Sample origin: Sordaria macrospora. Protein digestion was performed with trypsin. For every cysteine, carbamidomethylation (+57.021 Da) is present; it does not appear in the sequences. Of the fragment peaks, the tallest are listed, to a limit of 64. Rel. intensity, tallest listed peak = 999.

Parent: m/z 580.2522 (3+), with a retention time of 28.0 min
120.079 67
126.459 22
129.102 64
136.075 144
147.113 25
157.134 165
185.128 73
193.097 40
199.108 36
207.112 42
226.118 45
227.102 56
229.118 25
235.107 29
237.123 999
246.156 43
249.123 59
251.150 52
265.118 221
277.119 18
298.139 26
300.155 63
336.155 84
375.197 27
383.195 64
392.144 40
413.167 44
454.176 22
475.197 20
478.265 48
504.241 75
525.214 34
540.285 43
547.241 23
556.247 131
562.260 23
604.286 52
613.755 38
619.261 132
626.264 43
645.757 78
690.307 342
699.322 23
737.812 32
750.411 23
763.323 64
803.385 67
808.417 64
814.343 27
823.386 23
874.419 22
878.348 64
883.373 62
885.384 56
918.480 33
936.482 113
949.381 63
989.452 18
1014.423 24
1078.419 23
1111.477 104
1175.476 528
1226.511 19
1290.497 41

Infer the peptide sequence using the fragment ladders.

In neutral form, the 3+ precursor at m/z 580.2522 has a mass of 1737.735 Da.

The y series goes from the C-terminus, and its starting value is water plus a proton (19.018):
y1 147.113: +128.095 = K
y3 454.176: +307.063 = a gap consistent with C(+57.02) + M(+15.99)
y4 525.214: +71.038 = A
y5 626.264: +101.050 = T
y6 763.323: +137.059 = H
y7 878.348: +115.025 = D
y8 949.381: +71.033 = A
y9 1078.419: +129.038 = E
y10 1175.476: +97.057 = P
y11 1290.497: +115.021 = D
Between the last y ion and the whole peptide (MH+): 448.25 = an unresolved gap

b fragments, read from the N-terminus, starting with one proton (1.007):
b2 265.118: +264.111 = a gap consistent with T + Y
b3 336.155: +71.037 = A

Joining the ladders at b 336.155 and y 1290.497: 113.10 = L/I

Combined: <264.111>ALDPEADHTA<307.063>K. These steps give only the mass of each gap. Any L could be I.

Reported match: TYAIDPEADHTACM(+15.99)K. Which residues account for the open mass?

264.111 = TY (calculated 264.111)
307.063 = C(+57.02)M(+15.99) (calculated 307.066)
Its calculated mass is 1737.734 Da, and the precursor gives 1737.735.

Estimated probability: 0.99
Interpreted peaks: y1 = 147.113 | y3 = 454.176 | y4 = 525.214 | y5 = 626.264 | y6 = 763.323 | y7 = 878.348 | y8 = 949.381 | y8++ = 475.197 | y9 = 1078.419 | y10 = 1175.476 | y11 = 1290.497 | y11++ = 645.757 | y13++ = 737.812 | b2 = 265.118 | b3 = 336.155 | y1-H2O = 129.102 | y2-NH3 = 277.119 | y6-CH4SO = 699.322 | y8-CH4SO = 885.384 | y9-CH4SO = 1014.423 | y10-CH4SO = 1111.477 | y11-CH4SO = 1226.511 | y11-CH4SO++ = 613.755 | a2 = 237.123 | int(AI-CO) = 157.134 | int(AI) = 185.128 | int(PE-CO) = 199.108 | int(YA-CO) = 207.112 | int(PE) = 227.102 | int(ID) = 229.118 | int(YA) = 235.107 | int(PEA) = 298.139 | int(AID) = 300.155 | int(DPEA) = 413.167 | imm Y = 136.075
Looks chimeric with: LHEKELDAIADEEAR, charge 3, m/z 580.29; its peaks: y2 = 246.156 | b2 = 251.150 | y3 = 375.197 | y4 = 504.241 | y6 = 690.307 | b6 = 750.411 | y7 = 803.385 | y8 = 874.419 | b8 = 936.482 | y9 = 989.452